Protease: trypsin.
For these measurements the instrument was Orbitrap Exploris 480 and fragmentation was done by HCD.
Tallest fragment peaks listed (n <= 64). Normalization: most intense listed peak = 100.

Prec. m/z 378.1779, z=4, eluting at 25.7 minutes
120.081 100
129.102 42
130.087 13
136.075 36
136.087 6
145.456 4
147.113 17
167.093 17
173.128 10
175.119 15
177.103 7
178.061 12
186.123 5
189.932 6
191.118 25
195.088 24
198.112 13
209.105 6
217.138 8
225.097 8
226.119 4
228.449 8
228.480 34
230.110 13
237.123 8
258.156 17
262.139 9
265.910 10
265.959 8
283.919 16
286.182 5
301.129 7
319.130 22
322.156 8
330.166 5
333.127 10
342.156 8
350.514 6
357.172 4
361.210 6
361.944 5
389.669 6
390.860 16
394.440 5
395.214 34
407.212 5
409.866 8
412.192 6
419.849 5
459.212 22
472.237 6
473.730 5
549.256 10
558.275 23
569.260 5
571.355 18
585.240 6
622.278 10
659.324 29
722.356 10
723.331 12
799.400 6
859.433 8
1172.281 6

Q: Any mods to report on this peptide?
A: Yes - oxidation on M12.

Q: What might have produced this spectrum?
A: AFGHSSSLTYHM(+15.99)R [99%]

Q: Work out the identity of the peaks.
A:
y1	175.12
y2	322.16
y3	459.21
y3++	230.11
y4	622.28
y5	723.33
y9++	549.26
y10+++	412.19
y2-CH4SO	258.16
y3-CH4SO	395.21
y3-CH4SO++	198.11
y4-CH4SO	558.28
y5-CH4SO	659.32
a2	191.12
int(FGH)	342.16
imm F	120.08
imm Y	136.08

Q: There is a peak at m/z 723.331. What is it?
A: m/z 723.331 is identified as y5, representing the last 5 residues (TYHMR), charge 1+.

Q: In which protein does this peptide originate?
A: Zinc finger protein 37 homolog (ZFP37, Q9Y6Q3), residues 497 to 509.

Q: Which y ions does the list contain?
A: y1, y2, y3, y4, y5, y9 and y10.

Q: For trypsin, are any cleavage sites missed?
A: Missed sites: 0.